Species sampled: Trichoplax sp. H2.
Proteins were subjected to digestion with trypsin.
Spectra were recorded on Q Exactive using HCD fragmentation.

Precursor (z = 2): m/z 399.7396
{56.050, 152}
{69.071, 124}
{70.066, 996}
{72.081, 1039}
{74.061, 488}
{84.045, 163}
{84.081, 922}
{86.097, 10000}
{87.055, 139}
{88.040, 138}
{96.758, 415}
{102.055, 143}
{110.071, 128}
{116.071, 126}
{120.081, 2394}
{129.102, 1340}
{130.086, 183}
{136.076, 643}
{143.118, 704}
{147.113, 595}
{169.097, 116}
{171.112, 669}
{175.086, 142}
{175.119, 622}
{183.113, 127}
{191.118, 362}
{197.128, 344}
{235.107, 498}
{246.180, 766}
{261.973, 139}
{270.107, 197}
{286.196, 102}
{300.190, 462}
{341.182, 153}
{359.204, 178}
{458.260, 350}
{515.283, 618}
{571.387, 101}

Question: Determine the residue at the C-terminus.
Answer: It is lysine (K).

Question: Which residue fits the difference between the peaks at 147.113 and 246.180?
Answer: Peak-to-peak difference 99.067; matches valine (V), residue mass 99.068.

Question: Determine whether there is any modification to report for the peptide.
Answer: Negative.

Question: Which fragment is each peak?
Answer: 147.11 y_1 | 246.18 y_2 | 458.26 y_4 | 515.28 y_5 | 171.11 b_2 | 129.10 y_1-H2O | 130.09 y_1-NH3 | 143.12 a_2 | 270.11 internal GPD | 70.07 Imm-P | 72.08 Imm-V | 84.08 Imm-K-NH3 | 86.10 Imm-L/I | 88.04 Imm-D

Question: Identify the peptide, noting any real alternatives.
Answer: LGLGPDVK [near certain, 99%]